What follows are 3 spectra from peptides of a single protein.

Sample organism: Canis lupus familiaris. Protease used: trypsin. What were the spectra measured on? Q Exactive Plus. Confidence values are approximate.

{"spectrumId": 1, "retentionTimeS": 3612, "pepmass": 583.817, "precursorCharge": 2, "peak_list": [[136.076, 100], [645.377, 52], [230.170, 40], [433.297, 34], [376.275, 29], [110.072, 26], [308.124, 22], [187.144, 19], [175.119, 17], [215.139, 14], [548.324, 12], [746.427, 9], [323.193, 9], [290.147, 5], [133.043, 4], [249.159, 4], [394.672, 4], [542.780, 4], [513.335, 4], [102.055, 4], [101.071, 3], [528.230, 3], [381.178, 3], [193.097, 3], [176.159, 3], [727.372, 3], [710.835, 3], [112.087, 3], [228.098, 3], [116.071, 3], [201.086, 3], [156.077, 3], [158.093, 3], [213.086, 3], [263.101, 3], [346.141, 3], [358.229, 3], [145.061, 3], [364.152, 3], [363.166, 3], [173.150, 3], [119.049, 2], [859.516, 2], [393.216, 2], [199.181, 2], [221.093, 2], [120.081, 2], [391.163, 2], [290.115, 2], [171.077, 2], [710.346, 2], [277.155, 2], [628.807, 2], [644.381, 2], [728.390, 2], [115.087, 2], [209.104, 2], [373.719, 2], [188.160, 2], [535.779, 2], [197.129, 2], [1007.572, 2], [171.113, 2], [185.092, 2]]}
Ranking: {"SGYLTPDGK(tmt)": "99%"}
Matched peaks:
136.076 → immonium Y
145.061 → b2
185.092 → int(PD-CO)
187.144 → int(LT-CO)
193.097 → int(GY-CO)
197.129 → int(LT-H2O)
213.086 → int(PD)
215.139 → int(LT)
221.093 → int(GY)
230.170 → intact tag
249.159 → int(YL-CO)
277.155 → int(YL)
290.115 → b3-H2O
308.124 → b3
323.193 → y4^2
373.719 → y5^2
376.275 → y1
433.297 → y2
548.324 → y3
645.377 → y4
746.427 → y5
859.516 → y6

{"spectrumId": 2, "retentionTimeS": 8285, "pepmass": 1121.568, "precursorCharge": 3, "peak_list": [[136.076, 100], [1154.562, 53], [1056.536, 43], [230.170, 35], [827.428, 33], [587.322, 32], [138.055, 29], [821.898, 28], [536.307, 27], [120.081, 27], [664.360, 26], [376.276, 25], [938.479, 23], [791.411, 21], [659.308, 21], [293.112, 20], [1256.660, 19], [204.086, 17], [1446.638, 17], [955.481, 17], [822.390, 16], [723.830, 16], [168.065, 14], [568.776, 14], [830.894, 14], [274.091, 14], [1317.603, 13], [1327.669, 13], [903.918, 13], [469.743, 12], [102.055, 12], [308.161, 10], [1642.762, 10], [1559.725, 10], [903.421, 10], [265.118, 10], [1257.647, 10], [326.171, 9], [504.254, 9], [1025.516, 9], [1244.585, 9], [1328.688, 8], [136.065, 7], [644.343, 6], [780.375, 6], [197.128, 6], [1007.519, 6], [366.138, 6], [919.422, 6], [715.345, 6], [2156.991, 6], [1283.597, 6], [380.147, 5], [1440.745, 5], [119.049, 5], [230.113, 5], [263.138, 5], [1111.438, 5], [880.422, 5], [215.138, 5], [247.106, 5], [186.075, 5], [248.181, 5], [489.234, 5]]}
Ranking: {"(tmt)-IEN(deam)GFFSEYELTYVLATVTQYQC(cam)K(tmt)": "95%"}
Matched peaks:
102.055 → immonium E
120.081 → immonium F
136.076 → immonium Y
197.128 → int(LT-H2O)
215.138 → int(LT)
230.113 → int(TQ)
230.170 → intact tag
247.106 → int(TY-H2O)
263.138 → int(YV)
265.118 → int(TY)
293.112 → int(EY)
376.276 → y1
380.147 → int(SEY)
469.743 → y5-NH3^2
536.307 → y2
587.322 → b3
644.343 → b4
664.360 → y3
791.411 → b5
827.428 → y4
938.479 → b6
955.481 → y5
1007.519 → b7-H2O
1025.516 → b7
1056.536 → y6
1154.562 → b8
1256.660 → y8
1317.603 → b9
1327.669 → y9
1440.745 → y10
1446.638 → b10
1559.725 → b11
1642.762 → b12-H2O

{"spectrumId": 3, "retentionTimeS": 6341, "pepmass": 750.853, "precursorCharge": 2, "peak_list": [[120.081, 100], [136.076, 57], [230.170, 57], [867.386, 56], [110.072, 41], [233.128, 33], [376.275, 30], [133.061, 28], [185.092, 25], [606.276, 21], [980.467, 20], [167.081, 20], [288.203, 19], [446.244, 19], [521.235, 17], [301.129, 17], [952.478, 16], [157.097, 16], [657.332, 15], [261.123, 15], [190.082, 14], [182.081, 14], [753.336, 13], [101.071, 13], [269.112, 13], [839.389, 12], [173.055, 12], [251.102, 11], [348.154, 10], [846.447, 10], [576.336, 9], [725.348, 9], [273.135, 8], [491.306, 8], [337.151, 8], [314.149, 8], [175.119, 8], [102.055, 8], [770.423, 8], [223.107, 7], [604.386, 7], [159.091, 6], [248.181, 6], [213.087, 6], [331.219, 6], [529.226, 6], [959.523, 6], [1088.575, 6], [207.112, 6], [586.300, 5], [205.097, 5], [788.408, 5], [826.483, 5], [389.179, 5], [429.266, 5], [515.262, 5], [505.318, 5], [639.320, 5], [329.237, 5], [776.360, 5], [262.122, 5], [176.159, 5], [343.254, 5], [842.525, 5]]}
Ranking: {"(tmt)-TDC(cam)FNLPSFGN": "99%"}
Matched peaks:
120.081 → immonium F
133.061 → y1
173.055 → y2-NH3
190.082 → y2
230.170 → intact tag
331.219 → b1
337.151 → y3
389.179 → int(PSFG)
446.244 → b2
521.235 → y5
606.276 → b3
725.348 → a4
753.336 → b4
839.389 → a5
867.386 → b5
952.478 → a6
980.467 → b6

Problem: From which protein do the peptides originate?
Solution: Complement factor H (CFH, A0A8C0S2A6).

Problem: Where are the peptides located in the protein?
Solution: IENGFFSEYELTYVLATVTQYQCK (452-475), SGYLTPDGK (476-484), TDCFNLPSFGN (992-1002).

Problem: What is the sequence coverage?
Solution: 44 of 1233 residues, which is 4%.